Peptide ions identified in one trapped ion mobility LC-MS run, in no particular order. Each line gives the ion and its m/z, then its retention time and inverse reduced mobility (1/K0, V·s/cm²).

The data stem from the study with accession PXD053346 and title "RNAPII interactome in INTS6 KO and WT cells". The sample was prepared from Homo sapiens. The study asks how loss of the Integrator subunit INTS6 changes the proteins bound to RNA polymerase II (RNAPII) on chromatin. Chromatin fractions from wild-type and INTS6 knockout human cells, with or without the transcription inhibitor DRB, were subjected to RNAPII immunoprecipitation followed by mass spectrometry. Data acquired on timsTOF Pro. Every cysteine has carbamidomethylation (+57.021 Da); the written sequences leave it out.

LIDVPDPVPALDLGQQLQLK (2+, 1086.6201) RT 42.6 min; 1/K0 = 1.245
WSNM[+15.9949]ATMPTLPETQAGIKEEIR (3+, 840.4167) RT 27.9 min; 1/K0 = 0.956
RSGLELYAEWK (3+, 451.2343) RT 25.3 min; 1/K0 = 0.765
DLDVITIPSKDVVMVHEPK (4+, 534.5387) RT 29.9 min; 1/K0 = 0.833
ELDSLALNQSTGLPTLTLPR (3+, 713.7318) RT 39.7 min; 1/K0 = 0.985
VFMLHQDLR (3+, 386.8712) RT 20.7 min; 1/K0 = 0.725
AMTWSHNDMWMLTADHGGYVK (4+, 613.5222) RT 29.7 min; 1/K0 = 0.865
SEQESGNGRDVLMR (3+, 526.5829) RT 11.8 min; 1/K0 = 0.791
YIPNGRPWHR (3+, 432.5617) RT 12.1 min; 1/K0 = 0.710
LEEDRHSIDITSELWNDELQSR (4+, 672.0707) RT 30.8 min; 1/K0 = 0.821
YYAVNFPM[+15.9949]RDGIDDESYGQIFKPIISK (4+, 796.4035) RT 34.1 min; 1/K0 = 0.975
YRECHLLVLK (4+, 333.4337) RT 17.0 min; 1/K0 = 0.698
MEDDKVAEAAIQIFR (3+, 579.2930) RT 33.9 min; 1/K0 = 0.860
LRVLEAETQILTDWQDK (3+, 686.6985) RT 34.9 min; 1/K0 = 0.848
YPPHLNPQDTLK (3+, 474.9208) RT 17.5 min; 1/K0 = 0.810
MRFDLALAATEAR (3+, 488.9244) RT 29.4 min; 1/K0 = 0.794
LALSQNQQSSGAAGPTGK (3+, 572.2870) RT 13.1 min; 1/K0 = 0.847
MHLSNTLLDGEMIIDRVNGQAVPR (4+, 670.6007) RT 34.1 min; 1/K0 = 0.887
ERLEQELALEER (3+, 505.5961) RT 20.6 min; 1/K0 = 0.783
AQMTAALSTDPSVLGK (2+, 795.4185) RT 25.5 min; 1/K0 = 1.042
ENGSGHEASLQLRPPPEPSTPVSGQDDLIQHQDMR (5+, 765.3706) RT 23.6 min; 1/K0 = 0.999
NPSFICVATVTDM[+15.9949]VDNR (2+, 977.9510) RT 31.2 min; 1/K0 = 1.170
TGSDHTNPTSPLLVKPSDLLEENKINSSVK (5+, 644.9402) RT 27.9 min; 1/K0 = 0.950
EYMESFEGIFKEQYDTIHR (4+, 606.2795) RT 33.6 min; 1/K0 = 0.849
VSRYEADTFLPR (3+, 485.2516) RT 21.5 min; 1/K0 = 0.811
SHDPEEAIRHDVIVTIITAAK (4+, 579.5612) RT 34.7 min; 1/K0 = 0.829
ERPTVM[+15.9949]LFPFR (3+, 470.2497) RT 30.0 min; 1/K0 = 0.842